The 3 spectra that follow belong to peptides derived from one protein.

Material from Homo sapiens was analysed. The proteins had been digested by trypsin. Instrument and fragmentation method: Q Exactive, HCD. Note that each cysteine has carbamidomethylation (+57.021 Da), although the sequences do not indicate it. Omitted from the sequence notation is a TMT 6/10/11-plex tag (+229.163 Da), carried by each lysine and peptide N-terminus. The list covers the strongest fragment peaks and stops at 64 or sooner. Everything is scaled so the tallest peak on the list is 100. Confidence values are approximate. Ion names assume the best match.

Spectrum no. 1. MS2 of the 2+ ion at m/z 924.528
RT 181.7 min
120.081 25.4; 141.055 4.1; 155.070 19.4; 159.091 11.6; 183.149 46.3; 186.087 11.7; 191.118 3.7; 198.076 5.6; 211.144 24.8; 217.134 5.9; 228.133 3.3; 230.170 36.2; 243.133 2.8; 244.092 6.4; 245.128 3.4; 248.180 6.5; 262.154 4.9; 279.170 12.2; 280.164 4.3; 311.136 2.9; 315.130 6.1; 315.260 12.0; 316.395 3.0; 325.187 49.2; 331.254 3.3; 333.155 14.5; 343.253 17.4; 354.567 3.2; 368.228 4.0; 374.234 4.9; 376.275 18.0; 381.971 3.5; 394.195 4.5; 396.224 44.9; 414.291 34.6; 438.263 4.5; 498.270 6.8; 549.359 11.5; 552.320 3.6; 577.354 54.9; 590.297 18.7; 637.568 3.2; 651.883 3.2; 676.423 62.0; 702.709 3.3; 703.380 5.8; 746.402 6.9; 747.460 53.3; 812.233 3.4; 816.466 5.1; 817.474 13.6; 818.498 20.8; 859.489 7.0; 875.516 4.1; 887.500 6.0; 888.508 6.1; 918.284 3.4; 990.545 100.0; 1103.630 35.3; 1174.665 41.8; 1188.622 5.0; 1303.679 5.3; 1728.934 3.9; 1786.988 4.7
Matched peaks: 279.170 [y2 +FI], 343.253 [b1 +L], 414.291 [b2 +A], 577.354 [b3 +Y], 676.423 [b4 +V], 747.460 [b5 +A], 818.498 [b6 +A], 875.516 [b7 +G], 990.545 [b8 +D], 1103.630 [b9 +L], 1174.665 [b10 +A], 315.260 [a1], 549.359 [a3], 183.149 [int(PI-CO)], 186.087 [int(NA)], 211.144 [int(PI)], 228.133 [int(IN)], 244.092 [int(AGD)], 315.130 [int(AAGD)], 325.187 [int(PIN)], 333.155 [int(NAF)], 396.224 [int(APIN)], 120.081 [immonium F], 230.170 [intact tag]
Best match: LAYVAAGDLAPINAFI (99%)

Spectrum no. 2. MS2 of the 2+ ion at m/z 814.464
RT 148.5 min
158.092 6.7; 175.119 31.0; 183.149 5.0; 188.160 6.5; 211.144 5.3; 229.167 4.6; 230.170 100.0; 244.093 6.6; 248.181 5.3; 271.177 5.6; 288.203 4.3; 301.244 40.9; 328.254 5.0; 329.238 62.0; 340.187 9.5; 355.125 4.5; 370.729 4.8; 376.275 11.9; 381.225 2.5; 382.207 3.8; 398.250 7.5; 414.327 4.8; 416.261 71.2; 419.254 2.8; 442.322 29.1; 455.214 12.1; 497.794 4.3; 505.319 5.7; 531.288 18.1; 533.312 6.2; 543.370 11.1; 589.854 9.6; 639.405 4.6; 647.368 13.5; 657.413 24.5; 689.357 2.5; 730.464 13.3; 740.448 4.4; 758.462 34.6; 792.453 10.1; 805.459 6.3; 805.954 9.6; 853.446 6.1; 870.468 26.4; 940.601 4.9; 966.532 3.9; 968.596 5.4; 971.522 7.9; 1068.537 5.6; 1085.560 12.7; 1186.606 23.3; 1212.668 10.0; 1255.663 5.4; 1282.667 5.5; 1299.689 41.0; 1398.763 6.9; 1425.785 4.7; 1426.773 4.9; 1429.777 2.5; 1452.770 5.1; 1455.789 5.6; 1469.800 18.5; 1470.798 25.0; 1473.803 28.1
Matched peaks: 175.119 [y1 +R], 288.203 [y2 +L], 416.261 [y3 +Q], 531.288 [y4 +D], 870.468 [y7 +PLE], 971.522 [y8 +T], 1085.560 [y9 +N], 1186.606 [y10 +T], 1299.689 [y11 +L], 329.238 [b1 +V], 442.322 [b2 +L], 543.370 [b3 +T], 657.413 [b4 +N], 758.462 [b5 +T], 968.596 [b7 +PL], 1212.668 [b9 +ED], 158.092 [y1-NH3], 271.177 [y2-NH3], 398.250 [y3-H2O], 853.446 [y7-NH3], 1068.537 [y9-NH3], 1282.667 [y11-NH3], 639.405 [b4-H2O], 740.448 [b5-H2O], 301.244 [a1], 414.327 [a2], 730.464 [a5], 940.601 [a7], 805.459 [precursor-H2O++], 805.954 [precursor-NH3++], 183.149 [int(PL-CO)], 211.144 [int(PL)], 244.093 [int(DQ)], 340.187 [int(PLE)], 455.214 [int(PLED)], 230.170 [intact tag]
Best match: VLTNTPLEDQLR (99%)

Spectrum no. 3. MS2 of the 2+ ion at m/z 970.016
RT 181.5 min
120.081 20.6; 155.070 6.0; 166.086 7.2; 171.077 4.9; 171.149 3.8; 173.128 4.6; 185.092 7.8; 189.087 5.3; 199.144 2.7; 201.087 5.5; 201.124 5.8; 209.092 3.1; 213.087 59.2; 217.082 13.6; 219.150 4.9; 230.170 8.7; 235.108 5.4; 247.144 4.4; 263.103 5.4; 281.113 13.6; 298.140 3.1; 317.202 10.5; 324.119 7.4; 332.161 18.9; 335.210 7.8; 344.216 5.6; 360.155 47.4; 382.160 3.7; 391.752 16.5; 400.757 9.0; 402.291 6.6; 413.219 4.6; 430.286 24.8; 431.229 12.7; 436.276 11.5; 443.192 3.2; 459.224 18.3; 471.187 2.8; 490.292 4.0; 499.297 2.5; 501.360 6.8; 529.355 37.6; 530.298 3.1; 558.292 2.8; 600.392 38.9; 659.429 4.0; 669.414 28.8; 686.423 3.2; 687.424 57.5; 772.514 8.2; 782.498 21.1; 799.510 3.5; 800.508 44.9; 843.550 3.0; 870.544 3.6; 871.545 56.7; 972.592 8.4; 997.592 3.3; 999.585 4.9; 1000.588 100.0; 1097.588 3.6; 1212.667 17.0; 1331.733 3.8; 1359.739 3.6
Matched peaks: 166.086 [y1 +F], 281.113 [y2 +D], 382.160 [y3 +T], 317.202 [b1 +S], 430.286 [b2 +L], 529.355 [b3 +V], 600.392 [b4 +A], 687.424 [b5 +S], 800.508 [b6 +L], 871.545 [b7 +A], 1000.588 [b8 +E], 1212.667 [b10 +PD], 1359.739 [b11 +F], 263.103 [y2-H2O], 669.414 [b5-H2O], 782.498 [b6-H2O], 402.291 [a2], 501.360 [a3], 659.429 [a5], 772.514 [a6], 843.550 [a7], 972.592 [a8], 1331.733 [a11], 171.149 [int(VV-CO)], 173.128 [int(SL-CO)], 185.092 [int(PD-CO)], 189.087 [int(TD-CO)], 199.144 [int(VV)], 201.087 [int(AE)], 201.124 [int(SL)], 213.087 [int(PD)], 217.082 [int(TD)], 219.150 [int(FV-CO)], 247.144 [int(FV)], 298.140 [int(AEP)], 360.155 [int(PDF)], 459.224 [int(PDFV)], 558.292 [int(PDFVV)], 120.081 [immonium F], 230.170 [intact tag]
Best match: SLVASLAEPDFVVTDF (99%)

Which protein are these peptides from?
Ubiquitin-like modifier-activating enzyme 1 (UBA1, P22314).

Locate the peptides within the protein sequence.
VLTNTPLEDQLR (163-174), SLVASLAEPDFVVTDF (305-320), LAYVAAGDLAPINAFI (386-401).

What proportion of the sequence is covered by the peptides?
44 of the 1058 residues, or 4%.